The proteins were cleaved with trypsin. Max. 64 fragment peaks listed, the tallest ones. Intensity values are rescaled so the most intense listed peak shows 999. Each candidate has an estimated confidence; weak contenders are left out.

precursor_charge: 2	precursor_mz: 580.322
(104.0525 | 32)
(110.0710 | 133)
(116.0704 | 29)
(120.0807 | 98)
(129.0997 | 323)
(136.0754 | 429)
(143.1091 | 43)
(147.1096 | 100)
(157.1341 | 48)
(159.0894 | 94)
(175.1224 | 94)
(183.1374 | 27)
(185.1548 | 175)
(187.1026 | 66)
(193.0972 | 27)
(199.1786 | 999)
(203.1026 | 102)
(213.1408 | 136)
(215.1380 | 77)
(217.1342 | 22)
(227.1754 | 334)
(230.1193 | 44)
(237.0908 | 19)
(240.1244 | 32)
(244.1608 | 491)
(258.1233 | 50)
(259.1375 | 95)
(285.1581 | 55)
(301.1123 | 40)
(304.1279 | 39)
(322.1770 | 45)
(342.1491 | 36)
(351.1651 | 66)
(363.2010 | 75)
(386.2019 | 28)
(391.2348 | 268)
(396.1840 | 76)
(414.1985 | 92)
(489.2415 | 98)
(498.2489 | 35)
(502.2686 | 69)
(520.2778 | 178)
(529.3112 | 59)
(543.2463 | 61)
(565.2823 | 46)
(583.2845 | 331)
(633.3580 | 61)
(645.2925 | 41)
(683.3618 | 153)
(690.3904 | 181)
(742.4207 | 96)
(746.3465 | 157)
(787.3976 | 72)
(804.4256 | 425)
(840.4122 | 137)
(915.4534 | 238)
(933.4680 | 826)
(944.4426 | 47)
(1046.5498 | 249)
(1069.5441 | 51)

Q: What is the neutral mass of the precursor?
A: The expression (m/z − 1.00728) × 2 evaluates to 1158.629 Da.

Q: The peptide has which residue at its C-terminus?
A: K, lysine.

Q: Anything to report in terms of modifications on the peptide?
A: No, none.

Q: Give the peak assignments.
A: 391.2348 [y3], 520.2778 [y4], 633.3580 [y5], 690.3904 [y6], 804.4256 [y7], 933.4680 [y8], 1046.5498 [y9], 227.1754 [b2], 502.2686 [y4-H2O], 787.3976 [y7-NH3], 915.4534 [y8-H2O], 199.1786 [a2], 285.1581 [internal-NGI], 301.1123 [internal-ENG], 414.1985 [internal-LENG], 120.0807 [imm(F)]

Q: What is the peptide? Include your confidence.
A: LLENGIEFPK (99%)

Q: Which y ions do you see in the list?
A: y3, y4, y5, y6, y7, y8 and y9.

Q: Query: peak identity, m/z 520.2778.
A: The ion y4 gives the peak at m/z 520.2778; it corresponds to the last 4 residues (EFPK), charge 1+.

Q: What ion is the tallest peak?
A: The peak at m/z 199.1786 is the ion a2, which here means the first 2 residues (LL), charge 1+, minus CO.

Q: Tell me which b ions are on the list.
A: b2.